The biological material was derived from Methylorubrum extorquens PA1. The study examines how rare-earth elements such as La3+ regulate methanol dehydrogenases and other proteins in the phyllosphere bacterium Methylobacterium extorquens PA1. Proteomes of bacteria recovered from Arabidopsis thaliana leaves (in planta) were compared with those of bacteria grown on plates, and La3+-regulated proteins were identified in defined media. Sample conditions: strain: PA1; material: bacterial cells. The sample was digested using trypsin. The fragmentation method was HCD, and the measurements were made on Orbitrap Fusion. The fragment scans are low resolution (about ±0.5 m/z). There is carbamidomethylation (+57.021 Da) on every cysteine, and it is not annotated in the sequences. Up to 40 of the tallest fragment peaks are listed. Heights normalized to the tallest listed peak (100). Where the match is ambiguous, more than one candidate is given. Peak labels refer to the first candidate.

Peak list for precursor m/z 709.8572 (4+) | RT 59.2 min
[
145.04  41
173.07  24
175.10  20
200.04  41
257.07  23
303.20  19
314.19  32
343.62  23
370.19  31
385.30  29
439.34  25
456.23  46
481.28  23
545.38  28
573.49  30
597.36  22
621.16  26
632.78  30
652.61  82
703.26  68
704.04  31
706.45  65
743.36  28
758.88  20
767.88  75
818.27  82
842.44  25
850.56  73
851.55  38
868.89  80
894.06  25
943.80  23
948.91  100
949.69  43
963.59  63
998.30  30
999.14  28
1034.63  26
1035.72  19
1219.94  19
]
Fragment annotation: y1 +R 175.10 | y6 706.45 | y14++ 818.27 | y15++ +T 868.89 | y16++ +C 948.91 | y16+++ 632.78 | y17++ +V 998.30 | b2 +TA 173.07 | b8++ 343.62 | b9 +G 743.36 | b10 +V 842.44 | b7-H2O 597.36 | b18-H2O++ 850.56 | a2 145.04 | b14++ or y11++ 652.61
What it could be:
1. TAGDAAQAGVVCTTETPSLHYPAIIHR	0.90
Modified residues: only the fixed ones | Formula: C122H194N36O40S | Theoretical neutral mass: 2835.3974 Da | Matched intensity: 47% | Bonds covered: 9 of 26 | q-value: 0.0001 | Measured neutral mass: 2835.400 Da | Order not fixed by the main ion series: T1-A2, G3-A8, T14-Y21, P22-H26